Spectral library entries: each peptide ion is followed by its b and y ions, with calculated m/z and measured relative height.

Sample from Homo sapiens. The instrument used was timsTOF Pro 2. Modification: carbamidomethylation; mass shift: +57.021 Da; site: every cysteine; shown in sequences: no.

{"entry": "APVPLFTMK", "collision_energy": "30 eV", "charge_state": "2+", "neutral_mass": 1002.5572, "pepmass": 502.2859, "data": [[278.153,78,"y2"],[379.201,45,"y3"],[526.269,50,"y4"],[639.353,65,"y5"],[736.406,100,"y6"],[835.475,84,"y7"],[932.527,46,"y8"]]}

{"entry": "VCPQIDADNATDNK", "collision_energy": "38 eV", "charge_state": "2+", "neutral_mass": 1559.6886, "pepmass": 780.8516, "data": [[260.106,100,"b2"],[261.156,51,"y2"],[477.230,10,"y4"],[485.218,33,"b4"],[548.267,44,"y5"],[598.302,47,"b5"],[662.310,33,"y6"],[713.329,52,"b6"],[777.337,24,"y7"],[848.374,48,"y8"],[963.401,33,"y9"],[1076.485,23,"y10"],[1204.544,23,"y11"],[1300.547,19,"b12"],[1301.597,37,"y12"]]}

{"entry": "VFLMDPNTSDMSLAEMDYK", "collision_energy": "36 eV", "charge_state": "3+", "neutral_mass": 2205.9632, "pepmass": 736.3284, "data": [[310.176,95,"y2"],[425.203,80,"y3"],[606.296,70,"b5"],[817.391,81,"b7"],[956.439,13,"y8"],[1087.480,74,"y9"],[1289.539,100,"y11"]]}